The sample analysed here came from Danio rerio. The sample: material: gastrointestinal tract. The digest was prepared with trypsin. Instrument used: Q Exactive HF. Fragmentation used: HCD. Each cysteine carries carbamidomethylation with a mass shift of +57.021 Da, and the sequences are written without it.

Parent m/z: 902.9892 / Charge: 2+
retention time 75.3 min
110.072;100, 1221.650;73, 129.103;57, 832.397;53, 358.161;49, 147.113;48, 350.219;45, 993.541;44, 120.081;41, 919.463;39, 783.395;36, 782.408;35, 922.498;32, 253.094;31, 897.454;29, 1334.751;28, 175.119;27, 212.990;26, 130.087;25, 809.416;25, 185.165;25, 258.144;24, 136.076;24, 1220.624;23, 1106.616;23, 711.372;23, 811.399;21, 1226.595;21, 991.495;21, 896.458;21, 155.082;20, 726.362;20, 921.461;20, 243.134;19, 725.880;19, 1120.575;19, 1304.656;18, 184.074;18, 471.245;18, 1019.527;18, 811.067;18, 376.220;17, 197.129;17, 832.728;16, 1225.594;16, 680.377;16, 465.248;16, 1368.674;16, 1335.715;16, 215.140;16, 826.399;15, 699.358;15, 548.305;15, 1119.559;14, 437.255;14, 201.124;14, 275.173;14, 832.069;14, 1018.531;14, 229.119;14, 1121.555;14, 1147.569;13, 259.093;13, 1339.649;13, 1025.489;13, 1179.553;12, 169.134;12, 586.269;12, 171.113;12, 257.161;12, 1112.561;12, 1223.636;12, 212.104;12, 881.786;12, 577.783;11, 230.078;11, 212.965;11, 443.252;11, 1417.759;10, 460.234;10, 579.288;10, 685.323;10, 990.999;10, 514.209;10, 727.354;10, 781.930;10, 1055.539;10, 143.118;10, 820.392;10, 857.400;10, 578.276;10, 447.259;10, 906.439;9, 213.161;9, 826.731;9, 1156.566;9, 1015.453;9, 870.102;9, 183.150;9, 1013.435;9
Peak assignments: y1 at 175.119; y3 at 437.255; y5 at 680.377; y6 at 809.416; y7 at 922.498; y8 at 993.541; y9 at 1106.616; y10 at 1221.650; y11 at 1334.751; y13++ at 781.930; b2 at 243.134; b3 at 358.161; b4 at 471.245; b6 at 699.358; y2-NH3 at 257.161; a2 at 215.140; a4 at 443.252; Y immonium at 136.076
Peptide: LEDLLDLALEKDYVR
Reliability: 99%
Close rivals: nothing close
PTMs: none
Elemental formula: C81H133N19O27
Monoisotopic mass: 1803.9618 Da
Error: +1.1 ppm
Matched intensity: 23%
Protein match: Alpha-amylase (amy2al2, Q6DHR7)
Position in protein: 177-191
Species: Danio rerio